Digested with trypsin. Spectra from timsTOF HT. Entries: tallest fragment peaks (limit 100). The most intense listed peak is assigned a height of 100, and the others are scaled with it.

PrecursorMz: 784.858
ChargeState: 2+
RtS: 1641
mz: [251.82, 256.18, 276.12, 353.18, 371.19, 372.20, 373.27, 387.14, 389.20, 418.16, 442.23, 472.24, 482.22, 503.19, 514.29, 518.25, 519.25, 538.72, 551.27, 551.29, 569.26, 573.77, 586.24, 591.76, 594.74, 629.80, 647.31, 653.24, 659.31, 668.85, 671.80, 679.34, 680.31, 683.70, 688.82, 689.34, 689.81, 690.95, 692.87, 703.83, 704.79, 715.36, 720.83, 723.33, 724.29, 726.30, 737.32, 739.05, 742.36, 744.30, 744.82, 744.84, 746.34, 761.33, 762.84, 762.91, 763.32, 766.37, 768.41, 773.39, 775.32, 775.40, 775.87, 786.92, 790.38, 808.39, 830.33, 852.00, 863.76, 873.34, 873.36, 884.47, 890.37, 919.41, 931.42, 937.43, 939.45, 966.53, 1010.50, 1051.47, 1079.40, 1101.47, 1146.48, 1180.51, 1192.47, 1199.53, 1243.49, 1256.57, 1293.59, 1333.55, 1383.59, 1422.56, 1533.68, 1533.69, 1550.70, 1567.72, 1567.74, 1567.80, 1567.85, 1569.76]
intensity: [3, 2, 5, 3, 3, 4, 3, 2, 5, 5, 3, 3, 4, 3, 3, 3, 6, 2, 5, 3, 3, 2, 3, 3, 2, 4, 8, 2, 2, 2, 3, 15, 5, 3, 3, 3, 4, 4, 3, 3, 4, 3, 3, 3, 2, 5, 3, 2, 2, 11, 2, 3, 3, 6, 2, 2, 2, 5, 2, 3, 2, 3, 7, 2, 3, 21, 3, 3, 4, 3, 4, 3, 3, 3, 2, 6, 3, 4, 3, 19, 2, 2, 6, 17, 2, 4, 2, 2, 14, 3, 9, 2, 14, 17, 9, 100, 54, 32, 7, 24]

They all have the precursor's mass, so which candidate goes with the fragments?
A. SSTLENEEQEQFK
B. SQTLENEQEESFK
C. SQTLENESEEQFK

A; SSTLENEEQEQFK. Matched b and y ions stand at 13 for A, 0 for B and 1 for C.

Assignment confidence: high, 99%
Matched peaks: 276.12 = b3, 371.19 = b4-H2O, 389.20 = b4, 518.25 = b5, 551.29 = y4, 647.31 = y10++, 679.34 = y5, 688.82 = y11-H2O++, 744.30 = b7-NH3, 761.33 = b7, 790.38 = y6-H2O, 808.39 = y6, 873.34 = b8-NH3, 890.37 = b8, 919.41 = y7-H2O, 937.43 = y7, 1051.47 = y8, 1180.51 = y9, 1293.59 = y10